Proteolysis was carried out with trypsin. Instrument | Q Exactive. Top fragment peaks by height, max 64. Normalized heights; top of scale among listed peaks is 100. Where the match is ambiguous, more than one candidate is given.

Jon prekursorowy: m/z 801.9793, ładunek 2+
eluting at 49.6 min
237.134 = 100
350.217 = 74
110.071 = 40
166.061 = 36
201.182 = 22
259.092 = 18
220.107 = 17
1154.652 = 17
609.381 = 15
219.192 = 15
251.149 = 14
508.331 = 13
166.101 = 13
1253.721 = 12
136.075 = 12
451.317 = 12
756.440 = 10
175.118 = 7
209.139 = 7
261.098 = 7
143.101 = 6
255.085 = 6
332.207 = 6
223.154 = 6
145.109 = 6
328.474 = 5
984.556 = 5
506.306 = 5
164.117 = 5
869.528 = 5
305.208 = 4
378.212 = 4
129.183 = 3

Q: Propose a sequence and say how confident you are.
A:
1. VHLVGIDIFTGK[iTRAQ8plex] (secure, 99%)

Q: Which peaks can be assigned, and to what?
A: 110.071 is immonium H | 209.139 is a2 | 223.154 is internal-HL-CO | 237.134 is b2 | 251.149 is internal-HL | 305.208 is cleaved tag | 332.207 is b3-H2O | 350.217 is b3 | 451.317 is y1 | 506.306 is b5 | 508.331 is y2 | 609.381 is y3 | 756.440 is y4 | 869.528 is y5 | 984.556 is y6 | 1154.652 is y8 | 1253.721 is y9

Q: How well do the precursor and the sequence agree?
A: Taking 801.9797 as the calculated m/z, the error equals -0.5 ppm.